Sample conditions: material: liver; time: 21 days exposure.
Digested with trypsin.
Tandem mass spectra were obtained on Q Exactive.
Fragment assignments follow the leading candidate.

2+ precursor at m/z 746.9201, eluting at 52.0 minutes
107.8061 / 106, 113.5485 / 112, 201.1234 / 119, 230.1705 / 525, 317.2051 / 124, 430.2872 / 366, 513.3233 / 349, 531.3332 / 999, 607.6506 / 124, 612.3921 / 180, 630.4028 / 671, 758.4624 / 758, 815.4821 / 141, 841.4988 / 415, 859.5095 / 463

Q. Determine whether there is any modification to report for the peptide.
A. Yes. What should be reported: a TMT 6/10/11-plex tag on the N-terminus.

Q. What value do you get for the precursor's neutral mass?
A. 1491.826 Da, found by subtracting 1.00728 from the m/z and multiplying the difference by 2.

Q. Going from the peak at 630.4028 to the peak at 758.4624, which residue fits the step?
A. Observed difference: 128.0596. Matching residue: glutamine (Q). Residue mass: 128.0586.

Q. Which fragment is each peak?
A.
mz,ion
317.2051,b1 +(tmt)-S
430.2872,b2 +I
531.3332,b3 +T
630.4028,b4 +V
758.4624,b5 +Q
859.5095,b6 +T
201.1234,y2-H2O
513.3233,b3-H2O
612.3921,b4-H2O
841.4988,b6-H2O
230.1705,whole tag

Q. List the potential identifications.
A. (tmt)-SITVQTISGTGSL (99%)

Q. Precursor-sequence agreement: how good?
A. With a calculated m/z of 746.9246, the error comes to -6.1 ppm.

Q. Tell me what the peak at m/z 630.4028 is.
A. At m/z 630.4028: b4, corresponding to the first 4 residues (SITV), charge 1+.